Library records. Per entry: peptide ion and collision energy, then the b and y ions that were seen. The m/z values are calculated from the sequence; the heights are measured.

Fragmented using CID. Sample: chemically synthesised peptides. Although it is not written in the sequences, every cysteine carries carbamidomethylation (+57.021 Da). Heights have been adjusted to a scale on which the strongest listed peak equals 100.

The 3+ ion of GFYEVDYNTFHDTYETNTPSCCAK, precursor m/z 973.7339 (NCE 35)
productMz: 361.652; height: 1; id: y6 2+
productMz: 368.160; height: 2; id: b3
productMz: 378.181; height: 2; id: y3
productMz: 412.175; height: 1; id: y7 2+
productMz: 469.197; height: 2; id: y8 2+
productMz: 497.203; height: 4; id: b4
productMz: 519.721; height: 2; id: y9 2+
productMz: 538.211; height: 3; id: y4
productMz: 584.242; height: 2; id: y10 2+
productMz: 596.271; height: 8; id: b5
productMz: 625.243; height: 5; id: y5
productMz: 665.774; height: 1; id: y11 2+
productMz: 711.298; height: 4; id: b6
productMz: 716.298; height: 1; id: y12 2+
productMz: 722.296; height: 86; id: y6
productMz: 744.807; height: 1; id: b12 2+
productMz: 795.331; height: 6; id: b13 2+
productMz: 823.344; height: 30; id: y7
productMz: 842.341; height: 4; id: y14 2+
productMz: 874.362; height: 5; id: b7
productMz: 876.862; height: 13; id: b14 2+
productMz: 915.875; height: 1; id: y15 2+
productMz: 937.387; height: 18; id: y8
productMz: 941.384; height: 35; id: b15 2+
productMz: 966.399; height: 1; id: y16 2+
productMz: 988.405; height: 3; id: b8
productMz: 991.908; height: 16; id: b16 2+
productMz: 1023.420; height: 5; id: y17 2+
productMz: 1038.434; height: 14; id: y9
productMz: 1048.929; height: 27; id: b17 2+
productMz: 1089.452; height: 2; id: b9
productMz: 1099.453; height: 100; id: b18 2+
productMz: 1104.952; height: 8; id: y18 2+
productMz: 1147.979; height: 1; id: b19 2+
productMz: 1162.465; height: 19; id: y19 2+
productMz: 1167.477; height: 10; id: y10
productMz: 1191.495; height: 1; id: b20 2+
productMz: 1211.999; height: 10; id: y20 2+
productMz: 1236.521; height: 1; id: b10
productMz: 1271.511; height: 3; id: b21 2+
productMz: 1276.521; height: 8; id: y21 2+
productMz: 1330.540; height: 2; id: y11
productMz: 1351.526; height: 4; id: b22 2+
productMz: 1358.052; height: 2; id: y22 2+
productMz: 1373.580; height: 1; id: b11
productMz: 1387.045; height: 12; id: b23 2+
productMz: 1431.587; height: 1; id: y23 2+
productMz: 1431.588; height: 1; id: y12
productMz: 1488.607; height: 2; id: b12
productMz: 1589.654; height: 5; id: b13
productMz: 1752.718; height: 4; id: b14
productMz: 1830.742; height: 1; id: y15
productMz: 1881.760; height: 5; id: b15
productMz: 1982.808; height: 1; id: b16

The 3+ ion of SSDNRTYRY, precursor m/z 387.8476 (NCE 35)
productMz: 175.071; height: 13; id: b2
productMz: 182.081; height: 3; id: y1
productMz: 251.126; height: 1; id: y3 2+
productMz: 280.625; height: 1; id: b5 2+
productMz: 290.098; height: 1; id: b3
productMz: 301.650; height: 1; id: y4 2+
productMz: 331.149; height: 1; id: b6 2+
productMz: 338.182; height: 1; id: y2
productMz: 379.701; height: 5; id: y5 2+
productMz: 404.141; height: 1; id: b4
productMz: 412.680; height: 1; id: b7 2+
productMz: 436.722; height: 17; id: y6 2+
productMz: 490.731; height: 3; id: b8 2+
productMz: 494.236; height: 100; id: y7 2+
productMz: 501.246; height: 1; id: y3
productMz: 537.752; height: 30; id: y8 2+
productMz: 560.242; height: 1; id: b5
productMz: 602.293; height: 1; id: y4
productMz: 661.290; height: 1; id: b6
productMz: 758.394; height: 1; id: y5
productMz: 872.437; height: 1; id: y6

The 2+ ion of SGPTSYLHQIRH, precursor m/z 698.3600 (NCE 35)
productMz: 242.114; height: 2; id: b3
productMz: 312.178; height: 17; id: y2
productMz: 343.161; height: 5; id: b4
productMz: 402.235; height: 3; id: y6 2+
productMz: 422.203; height: 2; id: b8 2+
productMz: 425.262; height: 21; id: y3
productMz: 430.193; height: 4; id: b5
productMz: 486.233; height: 4; id: b9 2+
productMz: 527.283; height: 13; id: y8 2+
productMz: 553.320; height: 54; id: y4
productMz: 593.257; height: 12; id: b6
productMz: 620.825; height: 92; id: b11 2+
productMz: 626.333; height: 55; id: y10 2+
productMz: 654.844; height: 16; id: y11 2+
productMz: 690.379; height: 100; id: y5
productMz: 706.341; height: 2; id: b7
productMz: 803.464; height: 34; id: y6
productMz: 843.400; height: 25; id: b8
productMz: 966.527; height: 29; id: y7
productMz: 971.458; height: 23; id: b9
productMz: 1053.559; height: 14; id: y8
productMz: 1084.542; height: 25; id: b10
productMz: 1154.607; height: 3; id: y9
productMz: 1240.643; height: 27; id: b11
productMz: 1251.659; height: 1; id: y10

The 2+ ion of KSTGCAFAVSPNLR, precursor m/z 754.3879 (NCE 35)
productMz: 216.134; height: 1; id: b2
productMz: 288.203; height: 2; id: y2
productMz: 317.182; height: 2; id: b3
productMz: 374.203; height: 2; id: b4
productMz: 402.246; height: 1; id: y3
productMz: 412.192; height: 2; id: b8 2+
productMz: 452.256; height: 1; id: y8 2+
productMz: 499.299; height: 36; id: y4
productMz: 505.242; height: 1; id: b10 2+
productMz: 534.234; height: 6; id: b5
productMz: 586.331; height: 100; id: y5
productMz: 596.301; height: 1; id: y11 2+
productMz: 605.271; height: 11; id: b6
productMz: 610.790; height: 1; id: b12 2+
productMz: 646.824; height: 2; id: y12 2+
productMz: 667.332; height: 2; id: b13 2+
productMz: 685.399; height: 50; id: y6
productMz: 690.340; height: 7; id: y13 2+
productMz: 756.436; height: 2; id: y7
productMz: 823.377; height: 15; id: b8
productMz: 903.505; height: 61; id: y8
productMz: 922.445; height: 36; id: b9
productMz: 974.542; height: 35; id: y9
productMz: 1009.477; height: 14; id: b10
productMz: 1106.530; height: 1; id: b11
productMz: 1134.572; height: 12; id: y10
productMz: 1191.594; height: 18; id: y11
productMz: 1220.573; height: 2; id: b12
productMz: 1292.642; height: 21; id: y12
productMz: 1333.657; height: 5; id: b13
productMz: 1379.674; height: 27; id: y13